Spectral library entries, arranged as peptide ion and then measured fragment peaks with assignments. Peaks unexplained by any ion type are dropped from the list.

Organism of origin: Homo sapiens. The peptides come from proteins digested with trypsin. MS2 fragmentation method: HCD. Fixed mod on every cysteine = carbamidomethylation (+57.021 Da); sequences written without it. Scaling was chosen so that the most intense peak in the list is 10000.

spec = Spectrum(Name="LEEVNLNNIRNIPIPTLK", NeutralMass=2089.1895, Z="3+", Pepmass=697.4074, mz_values=[102.055,129.103,130.087,147.113,215.139,243.134,260.197,372.179,458.297,668.433,753.462,810.480,860.014,924.550,989.068], intensity_values=[1742,4008,1670,5222,10000,8850,2020,1561,6981,1605,3552,7283,4110,7065,2089], ion=["imm. E","y1-H2O","y1-NH3","y1","a2","b2","y2","b3","y4","y6","y13++","y14++","y15++","y16++","y17++"])
P(correct): 99%